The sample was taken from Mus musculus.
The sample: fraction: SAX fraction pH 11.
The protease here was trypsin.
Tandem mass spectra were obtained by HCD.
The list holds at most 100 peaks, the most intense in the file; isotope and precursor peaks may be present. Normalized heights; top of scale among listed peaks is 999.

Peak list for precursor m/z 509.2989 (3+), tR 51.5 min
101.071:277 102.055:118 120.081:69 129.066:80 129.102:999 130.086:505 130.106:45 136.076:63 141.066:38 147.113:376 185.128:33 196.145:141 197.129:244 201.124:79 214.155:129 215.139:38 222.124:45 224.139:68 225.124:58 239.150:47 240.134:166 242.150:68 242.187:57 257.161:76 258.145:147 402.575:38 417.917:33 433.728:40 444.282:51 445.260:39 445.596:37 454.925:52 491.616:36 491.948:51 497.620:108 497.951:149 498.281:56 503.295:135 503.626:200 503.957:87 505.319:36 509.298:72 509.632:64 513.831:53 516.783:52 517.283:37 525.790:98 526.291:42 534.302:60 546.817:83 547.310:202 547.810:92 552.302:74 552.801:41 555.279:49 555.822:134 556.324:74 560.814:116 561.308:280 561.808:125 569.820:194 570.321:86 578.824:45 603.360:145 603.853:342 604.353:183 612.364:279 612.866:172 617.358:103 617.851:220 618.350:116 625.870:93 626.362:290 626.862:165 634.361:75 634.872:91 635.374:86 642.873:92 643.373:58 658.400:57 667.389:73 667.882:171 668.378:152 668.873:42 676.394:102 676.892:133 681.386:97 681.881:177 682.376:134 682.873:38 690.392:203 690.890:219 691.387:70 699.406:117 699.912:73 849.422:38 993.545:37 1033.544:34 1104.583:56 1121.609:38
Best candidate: QLEEARRLAALQK
P(correct): 0.99
PTMs: none | Formula: C65H116N22O20 | Calculated mass: 1524.8736 Da | Precursor error: +0.8 ppm
Annotation:
147.11 y1+
513.83 y9++
642.87 y11++
242.15 b2+
534.30 b9++
569.82 b10++
626.36 b11++
690.39 b12++
129.10 y1-H2O+
130.09 y1-NH3+
257.16 y2-H2O+
258.15 y2-NH3+
505.32 y9-NH3++
634.36 y11-NH3++
224.14 b2-H2O+
225.12 b2-NH3+
433.73 b7-NH3++
525.79 b9-NH3++
1121.61 b10-NH3+
560.81 b10-H2O++
561.31 b10-NH3++
617.36 b11-H2O++
617.85 b11-NH3++
681.39 b12-H2O++
681.88 b12-NH3++
101.07 a1+
214.16 a2+
503.30 parent-H2O+++
503.63 parent-NH3+++
509.30 parent+++
185.13 int. LA
102.06 immonium E
130.11 y1-H2O+ isotope
503.96 parent-NH3+++ isotope
509.63 parent+++ isotope
526.29 b9-NH3++ isotope
561.81 b10-NH3++ isotope
570.32 b10++ isotope
618.35 b11-NH3++ isotope
626.86 b11++ isotope
643.37 y11++ isotope
682.38 b12-NH3++ isotope
682.87 b12-NH3++ 2nd isotope
690.89 b12++ isotope
691.39 b12++ 2nd isotope